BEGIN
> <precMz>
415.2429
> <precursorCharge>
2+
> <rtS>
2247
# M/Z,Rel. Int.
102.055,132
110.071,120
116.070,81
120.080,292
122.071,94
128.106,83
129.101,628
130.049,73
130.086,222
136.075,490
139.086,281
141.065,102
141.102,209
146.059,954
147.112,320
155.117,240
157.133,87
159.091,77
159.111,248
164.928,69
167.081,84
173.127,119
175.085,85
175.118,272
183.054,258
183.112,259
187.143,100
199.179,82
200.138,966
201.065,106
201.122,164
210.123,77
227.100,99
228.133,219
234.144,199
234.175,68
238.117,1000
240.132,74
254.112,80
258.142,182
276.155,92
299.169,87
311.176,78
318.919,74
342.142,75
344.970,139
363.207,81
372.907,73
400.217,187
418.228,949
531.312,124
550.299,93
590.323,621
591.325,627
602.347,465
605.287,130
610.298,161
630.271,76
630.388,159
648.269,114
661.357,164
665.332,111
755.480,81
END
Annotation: {"a2": 200.138, "y4": 418.228, "y1-H2O": 129.101, "y6": 602.347, "y1": 147.112, "y1-NH3": 130.086, "b2": 228.133, "y2": 234.144, "y4-H2O": 400.217, "y5": 531.312, "b3": 299.169, "b2-H2O": 210.123}
Plausible peptides:
1. NIAIPSSK: 0.98
Mods: none | Molecular formula: C36H64N10O12 | Matched intensity: 32% | Bond coverage: 5 of 7 | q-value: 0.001 | Protein's organism: Blautia producta | Order taken from the database: N1-I2, P5-S6

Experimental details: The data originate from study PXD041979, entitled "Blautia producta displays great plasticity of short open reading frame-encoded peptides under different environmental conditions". The sample derives from Blautia producta ATCC 27340 = DSM 2950. These conditions combined YCFA or BHI medium, different pH values and supplements (yeast extract, short-chain fatty acids or LPS). Full proteomes and low-molecular-weight fractions (after acidic or basic depletion of large proteins) were analysed by bottom-up proteomics, and two conditions were also analysed by top-down proteomics. Sample details: strain: DSM 2950; genome: CP039126; material: cells; time: exponential phase; medium: YCFA; extract: low-molecular-weight fraction, basic depletion (ACN/TEAB). Proteins were cut into peptides with trypsin. Fragmentation | HCD.